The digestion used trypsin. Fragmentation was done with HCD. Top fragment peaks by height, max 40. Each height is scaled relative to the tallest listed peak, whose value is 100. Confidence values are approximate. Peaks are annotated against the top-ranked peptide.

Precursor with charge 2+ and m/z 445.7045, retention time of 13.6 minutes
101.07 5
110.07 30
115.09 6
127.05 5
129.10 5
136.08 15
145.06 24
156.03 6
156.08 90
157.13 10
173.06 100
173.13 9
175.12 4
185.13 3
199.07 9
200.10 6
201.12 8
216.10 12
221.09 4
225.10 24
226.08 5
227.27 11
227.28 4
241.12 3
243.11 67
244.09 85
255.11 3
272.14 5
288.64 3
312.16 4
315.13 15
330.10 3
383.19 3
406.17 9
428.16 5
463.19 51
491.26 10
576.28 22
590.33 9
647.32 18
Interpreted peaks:
| m/z | ion |
|---|---|
| 156.08 | y1 +H |
| 243.11 | y2 +S |
| 406.17 | y3 +Y |
| 463.19 | y4 +G |
| 576.28 | y5 +L |
| 288.64 | y5++ |
| 647.32 | y6 +A |
| 173.06 | b2 +DG |
| 244.09 | b3 +A |
| 315.13 | b4 +A |
| 225.10 | y2-H2O |
| 226.08 | b3-H2O |
| 145.06 | a2 |
| 216.10 | a3 |
| 157.13 | int(AL-CO) |
| 185.13 | int(AL) |
| 200.10 | int(GAA) |
| 221.09 | int(GY) |
| 110.07 | Imm-H |
| 136.08 | Imm-Y |
Rank 1: DGAALGYSH (confidence 0.99)
PTMs: none; Chemical formula: C38H55N11O14; Error: +1.6 ppm; Explained intensity: 83%; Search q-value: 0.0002